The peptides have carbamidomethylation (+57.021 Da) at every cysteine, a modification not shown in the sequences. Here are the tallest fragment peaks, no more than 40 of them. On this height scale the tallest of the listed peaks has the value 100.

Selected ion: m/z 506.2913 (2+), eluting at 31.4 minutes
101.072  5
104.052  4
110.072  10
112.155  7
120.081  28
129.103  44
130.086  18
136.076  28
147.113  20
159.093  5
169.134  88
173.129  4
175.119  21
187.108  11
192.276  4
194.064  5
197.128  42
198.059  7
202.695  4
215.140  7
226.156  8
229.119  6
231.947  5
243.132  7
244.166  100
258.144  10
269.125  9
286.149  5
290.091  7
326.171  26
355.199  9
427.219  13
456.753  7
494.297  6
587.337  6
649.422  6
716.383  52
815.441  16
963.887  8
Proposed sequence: VPVETLEPK
P(correct): 99%
Molecular formula: C46H78N10O15; Calculated mass: 1010.5648 Da; Intensity explained: 70%; Backbone bonds with an ion: 6 of 8; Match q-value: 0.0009; Source protein: Cyclic nucleotide-binding protein (TPE_1220, S5ZU60); Position in protein: 183-191; Stretches of unproven order: T5-E7
Interpreted peaks:
101.072  5 (n/a)
104.052  4 (n/a)
110.072  10 (n/a)
112.155  7 (n/a)
120.081  28 (n/a)
129.103  44 (y1-H2O)
130.086  18 (y1-NH3)
136.076  28 (n/a)
147.113  20 (y1)
159.093  5 (n/a)
169.134  88 (a2)
173.129  4 (n/a)
175.119  21 (n/a)
187.108  11 (n/a)
192.276  4 (n/a)
194.064  5 (n/a)
197.128  42 (b2)
198.059  7 (n/a)
202.695  4 (n/a)
215.140  7 (int(TL))
226.156  8 (y2-H2O)
229.119  6 (int(VE))
231.947  5 (n/a)
243.132  7 (int(LE))
244.166  100 (y2)
258.144  10 (n/a)
269.125  9 (n/a)
286.149  5 (n/a)
290.091  7 (n/a)
326.171  26 (int(PVE))
355.199  9 (y3-H2O)
427.219  13 (int(PVET))
456.753  7 (y8++)
494.297  6 (n/a)
587.337  6 (y5)
649.422  6 (n/a)
716.383  52 (y6)
815.441  16 (y7)
963.887  8 (n/a)

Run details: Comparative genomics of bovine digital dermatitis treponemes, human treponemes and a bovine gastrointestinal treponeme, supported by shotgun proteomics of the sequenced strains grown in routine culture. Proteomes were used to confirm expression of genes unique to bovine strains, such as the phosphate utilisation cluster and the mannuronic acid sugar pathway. Experimental condition: organism: Treponema pedis; material: cell pellet. Digestion: trypsin. Run on Q Exactive.